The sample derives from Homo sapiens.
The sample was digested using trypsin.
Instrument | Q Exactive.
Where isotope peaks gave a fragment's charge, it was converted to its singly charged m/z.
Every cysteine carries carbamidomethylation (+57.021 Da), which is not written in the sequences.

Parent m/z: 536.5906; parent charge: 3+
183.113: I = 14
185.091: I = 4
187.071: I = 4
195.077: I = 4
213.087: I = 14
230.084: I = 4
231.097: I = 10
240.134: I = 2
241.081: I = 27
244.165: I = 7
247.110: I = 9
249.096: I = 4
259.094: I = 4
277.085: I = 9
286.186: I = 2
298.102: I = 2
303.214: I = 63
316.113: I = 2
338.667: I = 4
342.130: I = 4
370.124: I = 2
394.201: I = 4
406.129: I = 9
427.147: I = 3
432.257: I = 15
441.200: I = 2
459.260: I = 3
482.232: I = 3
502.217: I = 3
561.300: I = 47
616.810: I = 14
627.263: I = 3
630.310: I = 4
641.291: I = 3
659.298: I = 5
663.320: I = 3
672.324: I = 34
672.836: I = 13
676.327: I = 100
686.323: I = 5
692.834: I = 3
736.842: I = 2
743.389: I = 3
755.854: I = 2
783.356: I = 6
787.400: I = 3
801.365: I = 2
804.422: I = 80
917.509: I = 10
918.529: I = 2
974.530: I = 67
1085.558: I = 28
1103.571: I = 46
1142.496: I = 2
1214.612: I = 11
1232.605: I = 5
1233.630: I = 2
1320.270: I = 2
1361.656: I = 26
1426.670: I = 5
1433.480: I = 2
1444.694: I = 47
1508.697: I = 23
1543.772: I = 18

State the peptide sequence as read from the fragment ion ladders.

Precursor at m/z 536.5906 and 3+, hence neutral mass 1606.750 Da.

The y ladder begins at 19.018 (water plus a proton) and is read from the C-terminus:
y2 303.214: +284.196 = possibly K + R (order not shown)
y3 432.257: +129.043 = E
y4 561.300: +129.043 = E
y5 676.327: +115.027 = D
y6 804.422: +128.095 = K
y7 917.509: +113.087 = L/I
y8 974.530: +57.021 = G
y9 1103.571: +129.041 = E
y10 1232.605: +129.034 = E
y11 1361.656: +129.051 = E
y12 1508.697: +147.041 = M(+15.99)
Step from the last y ion to MH+: 99.06 = V

Partial sequence: VM(ox)EEEGLKDEE[284.196 Da]. Read L as L or I.

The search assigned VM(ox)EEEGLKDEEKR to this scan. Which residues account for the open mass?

284.196 Da is KR, whose residues add up to 284.196.
Total: 1606.751 Da calculated, 1606.750 Da from the precursor.

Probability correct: 0.99
Labelled peaks: 183.113 b2-CH4SO, 187.071 internal-EG, 231.097 internal-EE-CO, 241.081 internal-EE-H2O, 247.110 b2, 259.094 internal-EE, 277.085 internal-M(ox)E, 286.186 y2-NH3, 298.102 internal-EEG-H2O, 303.214 y2, 316.113 internal-EEG, 338.667 y5 2+, 394.201 y6-NH3 2+, 406.129 internal-M(ox)EE, 432.257 y3, 441.200 b4-CH4SO, 459.260 y7 2+, 502.217 internal-KDEE, 561.300 y4, 616.810 y10 2+, 627.263 b6-CH4SO, 659.298 y5-NH3, 672.324 y11-H2O 2+, 676.327 y5, 787.400 y6-NH3, 804.422 y6, 917.509 y7, 974.530 y8, 1085.558 y9-H2O, 1103.571 y9, 1214.612 y10-H2O, 1232.605 y10, 1361.656 y11, 1444.694 y12-CH4SO, 1508.697 y12